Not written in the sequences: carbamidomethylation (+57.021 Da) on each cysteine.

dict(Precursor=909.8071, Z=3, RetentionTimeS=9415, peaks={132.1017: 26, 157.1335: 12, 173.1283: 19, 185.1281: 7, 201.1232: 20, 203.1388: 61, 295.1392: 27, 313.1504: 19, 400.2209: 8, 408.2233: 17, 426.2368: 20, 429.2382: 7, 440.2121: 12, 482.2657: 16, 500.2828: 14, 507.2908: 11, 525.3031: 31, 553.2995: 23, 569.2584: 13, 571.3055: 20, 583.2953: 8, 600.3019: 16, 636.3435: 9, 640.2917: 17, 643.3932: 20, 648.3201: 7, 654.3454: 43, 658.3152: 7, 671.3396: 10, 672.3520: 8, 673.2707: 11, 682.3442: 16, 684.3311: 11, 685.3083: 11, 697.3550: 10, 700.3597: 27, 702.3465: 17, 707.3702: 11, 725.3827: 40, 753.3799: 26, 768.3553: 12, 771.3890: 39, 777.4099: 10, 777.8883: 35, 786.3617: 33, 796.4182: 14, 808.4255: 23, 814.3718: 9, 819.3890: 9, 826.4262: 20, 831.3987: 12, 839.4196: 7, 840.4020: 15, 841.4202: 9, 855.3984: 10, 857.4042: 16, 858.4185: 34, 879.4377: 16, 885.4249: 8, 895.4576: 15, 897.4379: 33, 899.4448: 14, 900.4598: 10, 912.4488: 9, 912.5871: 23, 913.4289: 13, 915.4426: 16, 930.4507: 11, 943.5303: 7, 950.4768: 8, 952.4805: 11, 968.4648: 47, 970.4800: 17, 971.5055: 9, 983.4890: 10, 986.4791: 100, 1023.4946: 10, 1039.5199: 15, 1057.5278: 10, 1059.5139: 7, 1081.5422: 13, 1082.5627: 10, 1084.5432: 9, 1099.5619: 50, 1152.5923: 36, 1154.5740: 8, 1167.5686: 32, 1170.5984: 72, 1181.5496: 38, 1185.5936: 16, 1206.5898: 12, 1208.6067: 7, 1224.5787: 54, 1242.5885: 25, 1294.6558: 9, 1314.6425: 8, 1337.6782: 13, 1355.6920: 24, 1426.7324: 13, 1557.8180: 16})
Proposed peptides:
- SIIDAAEASGALAPGGTIVEATSGNTGIAL [fairly confident]
Chemical formula: C116H195N31O44 | Calculated mass: 2726.3974 Da | Share of listed intensity explained: 41% | Peptide ends: one end was not made by the enzyme | Order not shown by the fragments: S1-I2, I3-D4, E7-A8, P14-I28
Assigned peaks: y1 at 132.1017, a2 at 173.1283, y2-H2O at 185.1281, b2 at 201.1232, y2 at 203.1388, internal PGGT at 313.1504, internal PGGTI at 426.2368, b4 at 429.2382, b5-H2O at 482.2657, internal PGGTIV at 525.3031, b6-H2O at 553.2995, b6 at 571.3055, b7-H2O at 682.3442, b8-H2O at 753.3799, b8 at 771.3890, b9-H2O at 840.4020, b9 at 858.4185, b10-H2O at 897.4379, b10 at 915.4426, b11-H2O at 968.4648, b11 at 986.4791, b12-H2O at 1081.5422, b12 at 1099.5619, b13-H2O at 1152.5923, b13 at 1170.5984, y17 at 1557.8180

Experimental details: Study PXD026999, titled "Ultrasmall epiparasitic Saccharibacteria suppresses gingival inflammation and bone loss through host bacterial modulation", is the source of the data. The sample was prepared from Schaalia odontolytica. Cells grown 24 h in BHI; SDS boiling, freeze-thaw and washes to purify cell walls; mutanolysin release of cell wall proteins; FASP trypsin digestion; C18 cleanup; nanoLC-MS/MS on Orbitrap Fusion. Sample details: material: cell wall; medium: brain heart infusion (BHI) broth; time: 24 h growth; extract: mutanolysin-released cell wall proteins. Proteins were digested with trypsin. MS instrument: Orbitrap Fusion.